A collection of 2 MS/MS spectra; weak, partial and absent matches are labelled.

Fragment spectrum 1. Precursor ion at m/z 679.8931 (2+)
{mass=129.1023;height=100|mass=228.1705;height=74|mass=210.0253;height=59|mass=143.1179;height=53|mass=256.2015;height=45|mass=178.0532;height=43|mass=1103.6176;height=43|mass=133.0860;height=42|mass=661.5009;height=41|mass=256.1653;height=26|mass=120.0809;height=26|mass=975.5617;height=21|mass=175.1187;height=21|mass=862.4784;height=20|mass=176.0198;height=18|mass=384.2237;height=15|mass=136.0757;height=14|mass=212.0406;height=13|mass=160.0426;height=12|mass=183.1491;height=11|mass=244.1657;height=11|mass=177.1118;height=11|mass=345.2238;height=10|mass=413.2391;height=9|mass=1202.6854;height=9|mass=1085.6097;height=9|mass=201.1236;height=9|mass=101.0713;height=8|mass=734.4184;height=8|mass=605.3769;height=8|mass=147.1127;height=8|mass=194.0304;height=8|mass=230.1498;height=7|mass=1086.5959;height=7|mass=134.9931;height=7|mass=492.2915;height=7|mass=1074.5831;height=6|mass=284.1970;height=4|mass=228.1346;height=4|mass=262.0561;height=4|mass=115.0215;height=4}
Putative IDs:
- [Carbamidomethyl]-VVQLQELFAVR (moderate)
Peak labels: 129.1023 [a1], 228.1705 [a2], 1103.6176 [y9], 256.1653 [b2], 120.0809 [imm(F)], 975.5617 [y8], 175.1187 [y1], 862.4784 [y7], 384.2237 [b3], 345.2238 [y3], 1202.6854 [y10], 101.0713 [imm(Q)], 734.4184 [y6], 605.3769 [y5], 1086.5959 [y9-NH3], 492.2915 [y4], 228.1346 [int(VQ)]

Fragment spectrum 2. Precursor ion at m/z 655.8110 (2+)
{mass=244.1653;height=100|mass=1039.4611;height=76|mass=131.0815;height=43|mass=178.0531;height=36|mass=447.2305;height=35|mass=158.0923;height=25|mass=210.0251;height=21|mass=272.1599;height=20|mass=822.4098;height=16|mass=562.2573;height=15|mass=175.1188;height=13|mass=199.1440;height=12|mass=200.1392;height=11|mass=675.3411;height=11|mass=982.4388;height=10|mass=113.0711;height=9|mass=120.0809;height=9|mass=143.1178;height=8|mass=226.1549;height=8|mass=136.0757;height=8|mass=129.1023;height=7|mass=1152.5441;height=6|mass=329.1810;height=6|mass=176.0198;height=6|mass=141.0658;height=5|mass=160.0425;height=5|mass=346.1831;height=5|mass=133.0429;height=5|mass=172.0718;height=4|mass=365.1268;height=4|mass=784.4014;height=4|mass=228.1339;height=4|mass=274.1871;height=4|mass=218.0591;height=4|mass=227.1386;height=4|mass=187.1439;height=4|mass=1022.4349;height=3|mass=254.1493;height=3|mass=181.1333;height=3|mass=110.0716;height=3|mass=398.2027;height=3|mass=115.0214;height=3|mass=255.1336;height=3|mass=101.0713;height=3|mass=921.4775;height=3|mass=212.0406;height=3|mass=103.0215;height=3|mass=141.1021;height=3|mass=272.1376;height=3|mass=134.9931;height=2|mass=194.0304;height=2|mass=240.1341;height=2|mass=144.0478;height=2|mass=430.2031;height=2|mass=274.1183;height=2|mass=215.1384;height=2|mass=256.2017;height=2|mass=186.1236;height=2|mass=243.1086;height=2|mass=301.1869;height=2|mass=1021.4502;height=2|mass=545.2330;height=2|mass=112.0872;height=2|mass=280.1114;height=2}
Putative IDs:
- [Carbamidomethyl]-TLGC[Carbamidomethyl]FIDTGNR (moderate)
Peak labels: 244.1653 [a2], 1039.4611 [y9], 131.0815 [a1], 447.2305 [y4], 158.0923 [y1-NH3], 272.1599 [b2], 822.4098 [y7], 562.2573 [y5], 175.1188 [y1], 675.3411 [y6], 982.4388 [y8], 120.0809 [imm(F)], 1152.5441 [y10], 329.1810 [b3], 346.1831 [y3], 133.0429 [imm(C(cam))], 172.0718 [int(GN)], 365.1268 [int(GC[Carbamidomethyl]F)], 218.0591 [int(GC[Carbamidomethyl])], 1022.4349 [y9-NH3], 254.1493 [b2-H2O], 272.1376 [y2-NH3], 430.2031 [y4-NH3], 301.1869 [a3], 1021.4502 [y9-H2O], 545.2330 [y5-NH3], 112.0872 [imm(R-NH3)]

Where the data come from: Origin (species): Macrostomum lignano. The study identifies the proteins behind temporary adhesion in the flatworm Macrostomum lignano. Adhesive footprints from intact and tail-amputated worms, deglycosylated tail tissue, and lectin PNA pull-downs with blocked-lectin controls were analysed by LC-MS/MS after digestion with different proteases. Conditions of this sample: strain: DV1; material: adhesive footprints. Digestion was done with trypsin. How were the spectra acquired? On Q Exactive, using HCD.